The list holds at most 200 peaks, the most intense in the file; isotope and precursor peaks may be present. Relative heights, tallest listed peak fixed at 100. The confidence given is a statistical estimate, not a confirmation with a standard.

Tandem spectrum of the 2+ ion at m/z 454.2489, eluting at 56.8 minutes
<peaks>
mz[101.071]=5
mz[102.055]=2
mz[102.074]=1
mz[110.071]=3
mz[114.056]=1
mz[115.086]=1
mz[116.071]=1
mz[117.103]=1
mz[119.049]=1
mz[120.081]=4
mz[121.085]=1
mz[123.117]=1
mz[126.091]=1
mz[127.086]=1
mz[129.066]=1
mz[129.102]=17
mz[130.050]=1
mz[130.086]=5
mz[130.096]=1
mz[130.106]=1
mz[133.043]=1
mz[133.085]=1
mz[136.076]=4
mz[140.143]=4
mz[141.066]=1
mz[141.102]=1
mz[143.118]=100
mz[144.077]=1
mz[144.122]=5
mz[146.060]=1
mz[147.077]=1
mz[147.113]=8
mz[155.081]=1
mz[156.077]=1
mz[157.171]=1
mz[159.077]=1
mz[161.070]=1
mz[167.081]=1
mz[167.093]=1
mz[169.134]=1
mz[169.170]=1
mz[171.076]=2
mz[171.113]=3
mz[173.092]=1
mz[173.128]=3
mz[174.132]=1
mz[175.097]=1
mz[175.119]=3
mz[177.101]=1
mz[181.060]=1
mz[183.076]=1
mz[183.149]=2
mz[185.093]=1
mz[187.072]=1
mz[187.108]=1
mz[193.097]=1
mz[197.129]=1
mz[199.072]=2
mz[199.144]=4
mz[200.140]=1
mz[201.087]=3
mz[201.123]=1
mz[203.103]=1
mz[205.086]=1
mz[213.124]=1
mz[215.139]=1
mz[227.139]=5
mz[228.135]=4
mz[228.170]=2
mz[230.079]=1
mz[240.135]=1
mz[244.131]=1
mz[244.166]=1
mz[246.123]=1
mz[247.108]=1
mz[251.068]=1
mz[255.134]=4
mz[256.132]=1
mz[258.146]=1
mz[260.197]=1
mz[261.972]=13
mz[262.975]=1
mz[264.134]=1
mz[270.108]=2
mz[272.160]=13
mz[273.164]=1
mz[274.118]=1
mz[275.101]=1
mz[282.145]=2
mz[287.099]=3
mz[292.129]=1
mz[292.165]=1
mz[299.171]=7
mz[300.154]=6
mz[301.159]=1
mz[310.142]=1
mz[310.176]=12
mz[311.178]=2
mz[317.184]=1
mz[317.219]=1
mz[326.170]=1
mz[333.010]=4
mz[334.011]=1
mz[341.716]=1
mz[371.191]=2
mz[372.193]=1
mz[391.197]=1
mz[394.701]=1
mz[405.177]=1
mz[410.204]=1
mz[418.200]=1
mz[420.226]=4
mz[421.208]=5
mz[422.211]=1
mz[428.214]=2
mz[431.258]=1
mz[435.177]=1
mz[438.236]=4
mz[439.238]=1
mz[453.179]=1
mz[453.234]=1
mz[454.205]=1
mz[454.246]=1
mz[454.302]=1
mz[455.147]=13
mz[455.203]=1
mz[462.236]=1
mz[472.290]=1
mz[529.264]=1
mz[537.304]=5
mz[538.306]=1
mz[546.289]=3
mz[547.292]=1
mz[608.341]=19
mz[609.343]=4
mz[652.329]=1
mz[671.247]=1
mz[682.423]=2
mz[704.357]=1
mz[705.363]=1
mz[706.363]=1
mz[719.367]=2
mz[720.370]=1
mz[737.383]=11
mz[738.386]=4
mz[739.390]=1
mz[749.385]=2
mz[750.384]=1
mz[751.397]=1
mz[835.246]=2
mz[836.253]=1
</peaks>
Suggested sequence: [Carbamidomethyl]-LEAVQYK (85%)
PTMs: carbamidomethylation on the N-terminus | Molecular formula: C41H66N10O13 | Theoretical neutral mass: 906.4811 Da | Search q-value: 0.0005 | Protein: Cystatin-A (CSTA, P01040) | Position in protein: 38-44 | Precursor neutral mass: 906.483 Da | Order not shown by the fragments: none
Explained peaks: imm(Q) 101.071, imm(E) 102.055, imm(Q) isotope 102.074, y1-H2O 129.102, y1-NH3 130.086, imm(Y) 136.076, a1 143.118, a1 isotope 144.122, y1 147.113, b1 171.113, int(EA-CO) 173.092, int(EA-H2O) 183.076, int(VQ-CO) 200.140, int(EA) 201.087, int(VQ) 228.135, int(QY-CO) 264.134, a2 272.160, a2 isotope 273.164, b2-H2O 282.145, int(QY) 292.129, y2-H2O 292.165, int(AVQ) 299.171, b2 300.154, b2 isotope 301.159, y2 310.176, y2 isotope 311.178, b3 371.191, b3 isotope 372.193, int(VQY) 391.197, y3-H2O 420.226, y3-NH3 421.208, y3-NH3 isotope 422.211, int(EAVQ) 428.214, y3 438.236, y3 isotope 439.238, precursor++ 454.246, int(AVQY) 462.236, y4 537.304, y4 isotope 538.306, y5 608.341, y5 isotope 609.343, y6-H2O 719.367, y6-H2O isotope 720.370, y6 737.383, y6 isotope 738.386, y6 2nd isotope 739.390

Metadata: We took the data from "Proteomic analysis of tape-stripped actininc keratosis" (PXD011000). Organism of origin: Homo sapiens. Sample details: material: skin stratum corneum (tape strip); clinical group: actinic keratosis lesion. The proteins were cleaved with trypsin. Instrument used: Q Exactive. Fragmentation used: HCD.